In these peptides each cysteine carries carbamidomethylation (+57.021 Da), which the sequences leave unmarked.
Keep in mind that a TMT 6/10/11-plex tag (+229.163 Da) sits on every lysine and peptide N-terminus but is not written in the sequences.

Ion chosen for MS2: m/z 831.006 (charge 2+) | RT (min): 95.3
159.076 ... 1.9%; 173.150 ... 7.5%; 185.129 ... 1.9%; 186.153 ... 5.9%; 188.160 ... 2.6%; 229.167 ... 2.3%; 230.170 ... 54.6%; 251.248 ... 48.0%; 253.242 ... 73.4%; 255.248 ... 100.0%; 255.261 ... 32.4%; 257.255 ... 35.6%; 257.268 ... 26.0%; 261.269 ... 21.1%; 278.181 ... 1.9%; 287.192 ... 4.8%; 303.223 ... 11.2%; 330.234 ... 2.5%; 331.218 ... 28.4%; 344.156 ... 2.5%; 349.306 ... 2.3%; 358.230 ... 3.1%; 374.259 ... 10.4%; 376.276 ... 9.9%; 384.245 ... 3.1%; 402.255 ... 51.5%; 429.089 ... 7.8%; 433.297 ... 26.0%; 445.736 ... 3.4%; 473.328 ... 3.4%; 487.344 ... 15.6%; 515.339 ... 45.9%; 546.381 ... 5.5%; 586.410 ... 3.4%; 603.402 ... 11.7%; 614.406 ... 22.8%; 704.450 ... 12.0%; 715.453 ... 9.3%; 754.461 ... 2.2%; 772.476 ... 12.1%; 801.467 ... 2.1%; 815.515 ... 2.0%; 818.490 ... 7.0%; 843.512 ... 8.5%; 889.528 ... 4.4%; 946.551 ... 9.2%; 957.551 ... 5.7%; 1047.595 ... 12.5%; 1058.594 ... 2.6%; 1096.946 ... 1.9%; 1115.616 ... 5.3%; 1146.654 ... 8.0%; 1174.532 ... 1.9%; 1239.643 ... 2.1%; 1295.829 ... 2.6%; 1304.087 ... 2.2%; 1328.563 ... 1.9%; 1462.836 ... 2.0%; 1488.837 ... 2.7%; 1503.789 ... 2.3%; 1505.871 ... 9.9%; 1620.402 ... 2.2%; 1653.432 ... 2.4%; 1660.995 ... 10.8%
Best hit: TAIVTGANTGIGK, 0.99
PTMs: only the fixed ones
Monoisotopic mass: 1659.9925 Da
Share of listed intensity explained: 50%
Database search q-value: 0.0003
Order not shown by the fragments: none
Ion assignments: 376.276 = y1 | 433.297 = y2 | 546.381 = y3 | 603.402 = y4 | 704.450 = y5 | 818.490 = y6 | 889.528 = y7 | 946.551 = y8 | 1047.595 = y9 | 1146.654 = y10 | 331.218 = b1 | 402.255 = b2 | 515.339 = b3 | 614.406 = b4 | 715.453 = b5 | 772.476 = b6 | 843.512 = b7 | 957.551 = b8 | 1058.594 = b9 | 1115.616 = b10 | 801.467 = y6-17 | 384.245 = b2-18 | 754.461 = b6-18 | 303.223 = a1 | 374.259 = a2 | 487.344 = a3 | 586.410 = a4 | 815.515 = a7 | 1660.995 = prec | 159.076 = int. TG | 185.129 = int. AI | 344.156 = int. TGAN | 230.170 = whole tag

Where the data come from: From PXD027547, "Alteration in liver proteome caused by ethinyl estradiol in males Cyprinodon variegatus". The sample was sourced from Cyprinodon variegatus. Conditions of this sample: run type: fraction series; material: liver; sex: male; TMT mix: 5 ethinyl estradiol 100 ng/L pools and 5 solvent control (DMSO) pools; time: 7 days exposure. The protease used was trypsin. Spectra were acquired on LTQ Orbitrap Elite.